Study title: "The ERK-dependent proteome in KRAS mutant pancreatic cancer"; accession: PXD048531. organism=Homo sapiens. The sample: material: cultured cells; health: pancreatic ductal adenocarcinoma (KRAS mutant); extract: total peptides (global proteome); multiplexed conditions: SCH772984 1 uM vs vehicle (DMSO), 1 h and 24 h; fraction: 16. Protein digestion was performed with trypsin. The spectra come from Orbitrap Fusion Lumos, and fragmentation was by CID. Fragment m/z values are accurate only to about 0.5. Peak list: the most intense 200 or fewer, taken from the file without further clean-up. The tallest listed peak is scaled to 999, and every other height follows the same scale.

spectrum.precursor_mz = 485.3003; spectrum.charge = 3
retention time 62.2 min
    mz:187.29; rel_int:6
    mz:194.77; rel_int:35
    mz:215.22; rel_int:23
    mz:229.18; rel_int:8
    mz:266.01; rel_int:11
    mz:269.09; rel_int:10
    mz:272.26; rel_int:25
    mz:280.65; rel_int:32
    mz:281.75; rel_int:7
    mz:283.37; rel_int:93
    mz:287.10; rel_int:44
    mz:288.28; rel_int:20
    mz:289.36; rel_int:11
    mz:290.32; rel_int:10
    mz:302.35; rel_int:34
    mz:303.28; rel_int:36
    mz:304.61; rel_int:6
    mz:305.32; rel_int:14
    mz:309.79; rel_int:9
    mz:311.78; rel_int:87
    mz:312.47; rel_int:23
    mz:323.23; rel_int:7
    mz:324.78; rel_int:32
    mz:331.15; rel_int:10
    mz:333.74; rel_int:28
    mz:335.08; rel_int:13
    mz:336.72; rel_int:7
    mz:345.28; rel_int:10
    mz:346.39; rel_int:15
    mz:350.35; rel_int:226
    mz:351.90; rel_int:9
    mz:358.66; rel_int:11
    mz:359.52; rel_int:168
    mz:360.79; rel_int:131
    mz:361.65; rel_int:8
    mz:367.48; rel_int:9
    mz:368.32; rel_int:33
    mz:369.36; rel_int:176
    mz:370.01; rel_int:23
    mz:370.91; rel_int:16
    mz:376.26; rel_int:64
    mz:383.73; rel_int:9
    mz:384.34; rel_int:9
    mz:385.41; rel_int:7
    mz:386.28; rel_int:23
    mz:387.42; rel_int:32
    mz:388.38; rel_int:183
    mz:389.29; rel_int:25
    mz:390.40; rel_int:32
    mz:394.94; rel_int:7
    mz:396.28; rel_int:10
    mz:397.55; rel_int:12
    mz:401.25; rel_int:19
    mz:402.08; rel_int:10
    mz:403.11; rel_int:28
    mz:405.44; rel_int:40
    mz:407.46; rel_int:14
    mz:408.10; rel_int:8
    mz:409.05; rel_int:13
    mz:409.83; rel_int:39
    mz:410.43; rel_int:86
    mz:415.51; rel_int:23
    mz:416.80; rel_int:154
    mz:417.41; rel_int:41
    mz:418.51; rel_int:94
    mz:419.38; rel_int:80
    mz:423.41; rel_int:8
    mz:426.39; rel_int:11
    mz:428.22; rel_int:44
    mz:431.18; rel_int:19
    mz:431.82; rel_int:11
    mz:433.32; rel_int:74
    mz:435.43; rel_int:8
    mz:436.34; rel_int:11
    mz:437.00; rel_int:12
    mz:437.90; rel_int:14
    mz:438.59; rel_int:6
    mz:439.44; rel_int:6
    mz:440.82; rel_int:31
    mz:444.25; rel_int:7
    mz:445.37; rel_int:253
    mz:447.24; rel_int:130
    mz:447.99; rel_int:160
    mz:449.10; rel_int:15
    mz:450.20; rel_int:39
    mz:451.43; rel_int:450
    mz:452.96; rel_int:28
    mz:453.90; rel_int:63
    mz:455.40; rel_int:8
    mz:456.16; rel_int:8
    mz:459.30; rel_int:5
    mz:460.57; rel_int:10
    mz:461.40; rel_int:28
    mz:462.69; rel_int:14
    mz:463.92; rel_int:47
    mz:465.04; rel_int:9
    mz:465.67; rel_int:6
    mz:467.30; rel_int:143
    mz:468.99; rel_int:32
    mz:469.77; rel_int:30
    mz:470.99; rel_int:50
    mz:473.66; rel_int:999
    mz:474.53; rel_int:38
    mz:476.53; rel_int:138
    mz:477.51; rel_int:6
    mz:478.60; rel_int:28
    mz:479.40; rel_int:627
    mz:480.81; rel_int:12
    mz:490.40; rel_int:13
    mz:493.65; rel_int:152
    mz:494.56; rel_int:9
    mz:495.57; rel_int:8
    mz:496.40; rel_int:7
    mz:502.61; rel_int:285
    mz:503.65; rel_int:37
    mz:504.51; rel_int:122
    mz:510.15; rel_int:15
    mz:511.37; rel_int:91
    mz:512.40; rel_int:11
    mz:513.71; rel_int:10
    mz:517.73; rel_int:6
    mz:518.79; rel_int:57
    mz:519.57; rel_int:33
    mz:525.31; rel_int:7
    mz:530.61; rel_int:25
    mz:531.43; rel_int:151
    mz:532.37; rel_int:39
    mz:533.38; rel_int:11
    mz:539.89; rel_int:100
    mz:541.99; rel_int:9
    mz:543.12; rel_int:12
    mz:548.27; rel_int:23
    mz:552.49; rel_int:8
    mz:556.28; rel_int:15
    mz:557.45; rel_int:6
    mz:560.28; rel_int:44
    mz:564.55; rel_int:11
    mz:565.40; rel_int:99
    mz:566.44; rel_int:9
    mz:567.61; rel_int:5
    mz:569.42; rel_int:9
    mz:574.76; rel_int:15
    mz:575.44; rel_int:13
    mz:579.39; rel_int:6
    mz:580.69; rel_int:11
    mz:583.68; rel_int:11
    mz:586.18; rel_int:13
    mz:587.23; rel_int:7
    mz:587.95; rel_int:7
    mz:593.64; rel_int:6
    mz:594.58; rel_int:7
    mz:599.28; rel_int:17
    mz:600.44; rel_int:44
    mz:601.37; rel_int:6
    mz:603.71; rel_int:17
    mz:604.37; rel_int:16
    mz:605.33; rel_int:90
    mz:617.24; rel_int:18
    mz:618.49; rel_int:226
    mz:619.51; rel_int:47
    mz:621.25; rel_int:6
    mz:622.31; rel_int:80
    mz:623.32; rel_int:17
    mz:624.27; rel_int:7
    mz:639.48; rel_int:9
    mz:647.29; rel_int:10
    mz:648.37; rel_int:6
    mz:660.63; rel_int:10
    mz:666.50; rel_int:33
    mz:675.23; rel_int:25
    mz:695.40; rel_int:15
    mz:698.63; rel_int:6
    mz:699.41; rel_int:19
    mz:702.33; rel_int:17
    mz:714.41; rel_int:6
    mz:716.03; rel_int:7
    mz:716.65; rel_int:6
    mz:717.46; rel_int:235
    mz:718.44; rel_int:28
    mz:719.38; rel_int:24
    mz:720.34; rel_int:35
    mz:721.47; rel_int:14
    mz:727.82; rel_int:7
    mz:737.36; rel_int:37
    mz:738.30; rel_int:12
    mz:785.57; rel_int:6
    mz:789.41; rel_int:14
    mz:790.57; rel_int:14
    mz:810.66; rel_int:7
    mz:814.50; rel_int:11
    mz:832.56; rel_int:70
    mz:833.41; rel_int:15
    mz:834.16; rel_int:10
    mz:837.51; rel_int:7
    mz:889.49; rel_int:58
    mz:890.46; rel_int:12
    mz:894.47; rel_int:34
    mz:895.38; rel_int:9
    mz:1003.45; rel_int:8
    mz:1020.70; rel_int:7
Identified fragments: 451.43: y1 +K[+304.2071], 565.40: y2 +N, 283.37: y2^2, 622.31: y3 +G, 311.78: y3^2, 369.36: y4^2 +D, 531.43: b2 +[+304.2071]-IL, 618.49: b3 +S, 717.46: b4 +V, 359.52: b4^2, 832.56: b5 +D, 416.80: b5^2, 889.49: b6 +G, 445.37: b6^2, 502.61: b7^2 +N, 433.32: y1-H2O, 605.33: y3-NH3, 600.44: b3-H2O, 350.35: b4-H2O^2, 390.40: a1, 479.40: precursor-H2O^3, 532.37: b2+i, 566.44: y2+i, 601.37: b3-H2O+i, 619.51: b3+i, 623.32: y3+i, 718.44: b4+i, 833.41: b5+i, 890.46: b6+i
Peptide matches:
- [+304.2071]-ILSVDGNK[+304.2071] - 99%
Mods: a TMTpro tag on the N-terminus and a TMTpro tag on K8
Chemical formula: C52[13C]14H114N12[15N]4O19
Monoisotopic mass: 1452.8797 Da
Mass error: -0.4 ppm
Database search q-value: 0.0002
From protein: Transcription elongation factor SPT5 (SUPT5H, O00267)
Taxon: Homo sapiens
Stretches of unproven order: I1-L2